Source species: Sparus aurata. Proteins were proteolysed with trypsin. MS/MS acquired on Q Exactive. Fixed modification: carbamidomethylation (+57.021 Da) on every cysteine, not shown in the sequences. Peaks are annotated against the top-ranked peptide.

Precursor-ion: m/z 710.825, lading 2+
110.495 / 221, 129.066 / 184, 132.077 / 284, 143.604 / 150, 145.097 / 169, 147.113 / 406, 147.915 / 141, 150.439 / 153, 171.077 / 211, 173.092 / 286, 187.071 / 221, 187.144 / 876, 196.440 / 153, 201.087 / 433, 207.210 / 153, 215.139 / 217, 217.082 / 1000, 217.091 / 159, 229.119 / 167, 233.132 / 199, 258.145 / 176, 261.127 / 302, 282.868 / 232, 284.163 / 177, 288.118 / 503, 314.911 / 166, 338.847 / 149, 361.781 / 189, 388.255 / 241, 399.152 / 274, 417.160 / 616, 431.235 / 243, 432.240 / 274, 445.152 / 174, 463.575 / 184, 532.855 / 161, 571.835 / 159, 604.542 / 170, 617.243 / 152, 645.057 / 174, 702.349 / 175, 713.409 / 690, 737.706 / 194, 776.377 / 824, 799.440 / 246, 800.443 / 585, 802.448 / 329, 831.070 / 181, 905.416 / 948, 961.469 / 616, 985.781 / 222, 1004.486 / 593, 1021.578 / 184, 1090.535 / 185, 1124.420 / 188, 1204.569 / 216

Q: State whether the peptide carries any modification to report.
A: No, none to report.

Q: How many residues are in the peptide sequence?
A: 13 residues long.

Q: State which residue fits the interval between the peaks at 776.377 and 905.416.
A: The match is glutamate (E): gap 129.039, residue mass 129.043.

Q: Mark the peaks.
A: 147.11 is y1, 388.26 is y3, 776.38 is y7, 905.42 is y8, 1004.49 is y9, 1204.57 is y11, 217.08 is b2, 288.12 is b3, 417.16 is b4, 258.15 is y2-NH3, 399.15 is b4-H2O

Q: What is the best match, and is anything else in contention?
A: TDAEVEGDSELQK
Confidence: confident

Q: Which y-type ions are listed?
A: y1, y3, y7, y8, y9 and y11.